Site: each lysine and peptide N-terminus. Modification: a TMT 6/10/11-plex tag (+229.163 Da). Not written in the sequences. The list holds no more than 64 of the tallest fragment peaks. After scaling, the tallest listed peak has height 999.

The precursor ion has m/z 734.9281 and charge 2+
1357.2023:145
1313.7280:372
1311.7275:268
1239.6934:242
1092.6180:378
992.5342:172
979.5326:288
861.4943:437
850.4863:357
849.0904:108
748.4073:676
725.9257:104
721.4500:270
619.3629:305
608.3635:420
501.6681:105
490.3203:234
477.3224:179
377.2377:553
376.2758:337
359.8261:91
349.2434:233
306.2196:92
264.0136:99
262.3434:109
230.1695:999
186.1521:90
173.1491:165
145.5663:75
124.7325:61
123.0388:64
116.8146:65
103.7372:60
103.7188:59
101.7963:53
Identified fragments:
- 230.17: whole tag
- 748.41: b4
- 377.24: b1
- 861.49: b5
- 608.36: y3
- 1092.62: y7
- 850.49: y5
- 376.28: y1
- 619.36: b3
- 979.53: y6
- 721.45: y4
- 490.32: b2
- 349.24: a1
- 477.32: y2
- 992.53: b6
- 725.93: precursor-H2O²⁺
Peptide: FLEEIMTK (99%)
Formula: C62[13C]8H115N11[15N]2O18S
Theoretical neutral mass: 1467.8413 Da
Cleavages seen: 7 of 7
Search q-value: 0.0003
Taxon: Canis lupus
Measured neutral mass: 1467.842 Da
Residues whose order the peaks leave open: none

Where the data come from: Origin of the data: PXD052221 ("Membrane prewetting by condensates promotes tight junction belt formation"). In terms of species, the sample is from Canis lupus familiaris. APEX2 biotin-phenol labelling, SP3 digestion with trypsin, TMT10plex labelling, high-pH fractionation into 6 fractions, nanoLC on Orbitrap Fusion Lumos, data-dependent acquisition. The sample: strain: MDCK-II. Digestion of the proteins employed trypsin. The instrument used was Orbitrap Fusion Lumos.